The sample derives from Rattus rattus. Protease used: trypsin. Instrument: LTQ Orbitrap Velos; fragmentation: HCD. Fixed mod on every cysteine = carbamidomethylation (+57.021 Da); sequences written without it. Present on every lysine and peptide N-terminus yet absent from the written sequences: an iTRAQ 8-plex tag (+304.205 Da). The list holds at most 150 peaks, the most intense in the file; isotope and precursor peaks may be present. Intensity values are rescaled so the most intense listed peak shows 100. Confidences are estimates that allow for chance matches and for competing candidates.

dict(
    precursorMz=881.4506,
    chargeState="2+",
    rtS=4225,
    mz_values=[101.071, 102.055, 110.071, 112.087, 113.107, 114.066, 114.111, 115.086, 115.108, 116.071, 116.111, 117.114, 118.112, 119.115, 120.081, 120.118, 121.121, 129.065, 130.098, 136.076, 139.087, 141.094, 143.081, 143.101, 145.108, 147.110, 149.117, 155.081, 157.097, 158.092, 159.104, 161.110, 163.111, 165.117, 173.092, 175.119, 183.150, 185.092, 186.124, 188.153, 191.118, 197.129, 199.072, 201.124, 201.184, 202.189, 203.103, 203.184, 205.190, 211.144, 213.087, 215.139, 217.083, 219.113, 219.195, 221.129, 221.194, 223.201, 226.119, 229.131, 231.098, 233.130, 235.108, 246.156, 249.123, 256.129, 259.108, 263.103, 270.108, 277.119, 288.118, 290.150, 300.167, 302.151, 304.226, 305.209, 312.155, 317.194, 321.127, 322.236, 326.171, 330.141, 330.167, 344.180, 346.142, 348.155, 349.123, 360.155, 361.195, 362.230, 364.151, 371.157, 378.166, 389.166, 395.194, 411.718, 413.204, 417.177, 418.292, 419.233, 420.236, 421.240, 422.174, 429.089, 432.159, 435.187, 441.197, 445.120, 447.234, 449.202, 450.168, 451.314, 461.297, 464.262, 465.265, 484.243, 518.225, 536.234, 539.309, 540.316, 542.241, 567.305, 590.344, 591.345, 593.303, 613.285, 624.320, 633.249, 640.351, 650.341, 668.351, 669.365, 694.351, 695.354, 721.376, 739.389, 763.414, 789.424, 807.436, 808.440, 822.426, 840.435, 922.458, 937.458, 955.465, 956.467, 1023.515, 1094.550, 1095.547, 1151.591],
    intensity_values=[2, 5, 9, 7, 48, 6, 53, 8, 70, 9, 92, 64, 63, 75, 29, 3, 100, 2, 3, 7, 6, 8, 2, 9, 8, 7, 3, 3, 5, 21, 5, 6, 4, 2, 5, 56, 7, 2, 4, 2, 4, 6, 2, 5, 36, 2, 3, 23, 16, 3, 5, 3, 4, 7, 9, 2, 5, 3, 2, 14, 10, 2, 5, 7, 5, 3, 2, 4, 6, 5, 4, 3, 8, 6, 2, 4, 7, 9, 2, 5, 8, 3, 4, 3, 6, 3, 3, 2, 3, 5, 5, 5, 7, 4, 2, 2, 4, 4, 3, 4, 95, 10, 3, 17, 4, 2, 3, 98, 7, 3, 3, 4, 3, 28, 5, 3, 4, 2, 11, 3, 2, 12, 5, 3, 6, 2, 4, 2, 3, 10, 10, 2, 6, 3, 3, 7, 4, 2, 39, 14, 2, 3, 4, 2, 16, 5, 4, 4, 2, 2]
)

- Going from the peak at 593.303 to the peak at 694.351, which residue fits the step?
  The two peaks differ by 101.048; this matches threonine (T), residue mass 101.048.

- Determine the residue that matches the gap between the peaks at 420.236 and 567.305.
  The interval measures 147.069 and matches phenylalanine (F), residue mass 147.068.

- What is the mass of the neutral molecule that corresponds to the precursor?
  The neutral mass is 1760.887 Da, from (m/z − 1.00728) × 2.

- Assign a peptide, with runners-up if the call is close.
  DFTATDLTEFAAR
Reliability: confident

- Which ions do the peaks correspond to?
  175.119 → y1
246.156 → y2
317.194 → y3
464.262 → y4
593.303 → y5
694.351 → y6
807.436 → y7
922.458 → y8
1023.515 → y9
1094.550 → y10
420.236 → b1
567.305 → b2
668.351 → b3
739.389 → b4
840.435 → b5
955.465 → b6
158.092 → y1-NH3
229.131 → y2-NH3
300.167 → y3-NH3
447.234 → y4-NH3
789.424 → y7-H2O
650.341 → b3-H2O
721.376 → b4-H2O
822.426 → b5-H2O
937.458 → b6-H2O
1151.591 → b8-H2O
539.309 → a2
640.351 → a3
115.086 → int(AA-CO)
143.081 → int(AA)
155.081 → int(TA-H2O)
173.092 → int(TA)
191.118 → int(FA-CO)
197.129 → int(LT-H2O)
199.072 → int(TD-H2O)
203.103 → int(TE-CO)
213.087 → int(TE-H2O)
215.139 → int(LT)
217.083 → int(TD)
219.113 → int(FA)
221.129 → int(FT-CO)
231.098 → int(TE)
249.123 → int(FT)
259.108 → int(EF-H2O)
270.108 → int(ATD-H2O)
277.119 → int(EF)
288.118 → int(ATD)
290.150 → int(FAA)
312.155 → int(TDL-H2O)
326.171 → int(LTE-H2O)
330.141 → int(EFA-H2O)
330.167 → int(TDL)
344.180 → int(LTE)
348.155 → int(EFA)
360.155 → int(TEF-H2O)
378.166 → int(TEF)
389.166 → int(TATD)
449.202 → int(TEFA)
102.055 → E immonium
112.087 → R-NH3 immonium
305.209 → whole tag
113.107 → reporter ion
114.111 → reporter ion
115.108 → reporter ion
116.111 → reporter ion
117.114 → reporter ion
118.112 → reporter ion
119.115 → reporter ion
120.118 → reporter ion
121.121 → reporter ion
421.240 → b1 isotope
465.265 → y4 isotope
540.316 → a2 isotope
669.365 → b3 isotope
695.354 → y6 isotope
808.440 → y7 isotope
956.467 → b6 isotope
1095.547 → y10 isotope

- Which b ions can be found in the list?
  b1, b2, b3, b4, b5 and b6.

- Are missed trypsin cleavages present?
  None present.

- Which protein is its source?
  3-ketoacyl-CoA thiolase, mitochondrial (Acaa2, P13437, Rattus norvegicus), residues 26 to 38.